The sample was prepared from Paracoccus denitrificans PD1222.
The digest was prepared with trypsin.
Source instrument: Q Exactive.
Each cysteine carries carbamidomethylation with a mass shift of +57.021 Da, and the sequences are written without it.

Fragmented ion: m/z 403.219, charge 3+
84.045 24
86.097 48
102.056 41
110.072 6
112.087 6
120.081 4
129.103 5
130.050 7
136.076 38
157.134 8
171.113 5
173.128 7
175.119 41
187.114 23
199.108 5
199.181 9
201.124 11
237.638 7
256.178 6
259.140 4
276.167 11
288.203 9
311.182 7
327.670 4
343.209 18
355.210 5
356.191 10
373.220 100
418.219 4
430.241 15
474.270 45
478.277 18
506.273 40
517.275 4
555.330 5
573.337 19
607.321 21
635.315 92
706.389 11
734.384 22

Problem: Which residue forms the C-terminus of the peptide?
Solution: Arginine (R).

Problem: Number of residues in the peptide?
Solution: It contains 10 residues.

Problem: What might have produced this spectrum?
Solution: RVSYEVTPTR
Confidence: confident
Alternative assignments: -

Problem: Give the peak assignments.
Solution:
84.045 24 immonium E-H2O
86.097 48 ?
102.056 41 immonium E
110.072 6 ?
112.087 6 immonium R-NH3
120.081 4 ?
129.103 5 ?
130.050 7 ?
136.076 38 immonium Y
157.134 8 ?
171.113 5 int(TP-CO)
173.128 7 int(VT-CO)
175.119 41 y1
187.114 23 y3^2
199.108 5 int(TP)
199.181 9 ?
201.124 11 int(VT)
237.638 7 y4^2
256.178 6 b2
259.140 4 y2-NH3
276.167 11 y2
288.203 9 ?
311.182 7 ?
327.670 4 ?
343.209 18 b3
355.210 5 y3-H2O
356.191 10 y3-NH3
373.220 100 y3
418.219 4 b7^2
430.241 15 ?
474.270 45 y4
478.277 18 a4
506.273 40 b4
517.275 4 b9^2
555.330 5 y5-H2O
573.337 19 y5
607.321 21 a5
635.315 92 b5
706.389 11 a6
734.384 22 b6

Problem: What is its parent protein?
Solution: DNA-directed RNA polymerase subunit alpha (rpoA, A1B052), residues 181 to 190.

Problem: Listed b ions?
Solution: b2, b3, b4, b5, b6, b7 and b9.

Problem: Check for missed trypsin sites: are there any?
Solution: Missed cleavage count: 1; located after R1.

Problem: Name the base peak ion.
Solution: The identity of the m/z 373.220 peak is y3: the last 3 residues (PTR), charge 1+.